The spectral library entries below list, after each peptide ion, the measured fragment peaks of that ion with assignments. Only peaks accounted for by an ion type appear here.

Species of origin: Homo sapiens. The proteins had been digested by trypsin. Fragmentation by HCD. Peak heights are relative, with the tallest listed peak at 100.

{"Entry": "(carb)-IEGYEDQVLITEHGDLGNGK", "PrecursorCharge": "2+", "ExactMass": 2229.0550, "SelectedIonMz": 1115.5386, "mz": [129.102,136.076,157.097,187.071,193.097,204.135,221.092,244.093,286.140,293.114,318.177,332.125,343.161,350.134,355.125,373.135,375.198,408.139,465.160,472.203,478.229,479.177,488.282,506.224,635.269,660.331,780.365,797.390,926.432,977.423,1009.467,1010.454,1027.480,1140.565,1236.632,1253.649,1352.718,1463.748,1595.809,1724.834], "intensity": [42,48,35,11,15,14,14,15,36,18,14,13,100,23,11,14,34,11,13,12,11,25,35,25,14,48,13,53,26,15,13,15,94,57,16,69,28,15,16,16], "annotation": ["a1","Y immonium","b1","internal EG","internal GY-CO","y2","internal GY","internal DQ","b2","internal YE","y3","internal EGY-H2O","b3","internal EGY","internal EDQ-H2O","internal EDQ","y4","internal YED","internal GYED","internal EDQV","a4","internal EGYE","y5","b4","b5","y7","y8-NH3","y8","y9","b8","y10-H2O","y10-NH3","y10","y11","y12-NH3","y12","y13","y14-NH3","y15","y16"]}
ID confidence: 99%